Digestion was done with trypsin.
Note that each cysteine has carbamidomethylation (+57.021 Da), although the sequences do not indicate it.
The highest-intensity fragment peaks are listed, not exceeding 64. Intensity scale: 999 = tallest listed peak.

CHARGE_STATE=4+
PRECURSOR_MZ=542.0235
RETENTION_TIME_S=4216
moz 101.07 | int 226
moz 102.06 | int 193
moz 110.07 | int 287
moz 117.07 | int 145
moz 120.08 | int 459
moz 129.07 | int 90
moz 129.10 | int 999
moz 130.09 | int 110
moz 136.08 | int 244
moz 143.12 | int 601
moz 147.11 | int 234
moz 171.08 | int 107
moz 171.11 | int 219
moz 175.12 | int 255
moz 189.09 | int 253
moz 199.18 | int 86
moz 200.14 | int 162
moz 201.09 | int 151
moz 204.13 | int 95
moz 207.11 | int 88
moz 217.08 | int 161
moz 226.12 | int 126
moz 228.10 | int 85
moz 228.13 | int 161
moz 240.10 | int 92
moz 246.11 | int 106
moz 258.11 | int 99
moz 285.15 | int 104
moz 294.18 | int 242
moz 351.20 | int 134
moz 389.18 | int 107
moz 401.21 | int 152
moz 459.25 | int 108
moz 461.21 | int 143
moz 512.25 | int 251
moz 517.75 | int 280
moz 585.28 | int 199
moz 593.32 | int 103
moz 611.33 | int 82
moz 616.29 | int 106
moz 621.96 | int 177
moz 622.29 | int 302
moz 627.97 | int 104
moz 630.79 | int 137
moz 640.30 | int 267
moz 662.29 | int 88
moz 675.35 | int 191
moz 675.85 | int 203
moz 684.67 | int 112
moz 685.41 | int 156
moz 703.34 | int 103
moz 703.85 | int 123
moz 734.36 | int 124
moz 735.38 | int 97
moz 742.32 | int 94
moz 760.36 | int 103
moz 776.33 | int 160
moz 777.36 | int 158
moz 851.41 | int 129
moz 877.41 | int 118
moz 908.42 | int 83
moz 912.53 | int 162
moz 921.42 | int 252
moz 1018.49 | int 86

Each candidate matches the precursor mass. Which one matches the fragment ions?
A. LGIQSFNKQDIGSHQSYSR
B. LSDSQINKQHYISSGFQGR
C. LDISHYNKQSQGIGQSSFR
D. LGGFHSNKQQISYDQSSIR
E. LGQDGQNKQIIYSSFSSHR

Option A. Matched fragment ions of the b and y series: 15 for A, 3 for B, 2 for C, 4 for D and 3 for E.

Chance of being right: 99%
Peak annotations:
101.07 imm. Q
110.07 imm. H
120.08 imm. F
136.08 imm. Y
143.12 a2
171.11 b2
175.12 y1
389.18 y6++
461.21 y8++
512.25 y4
517.75 y9++
585.28 y15+++
622.29 y5-H2O
627.97 y16+++
630.79 y11-NH3++
640.30 y5
684.67 y18+++
703.34 y12++
760.36 y13++
777.36 y6
877.41 y15++
921.42 y8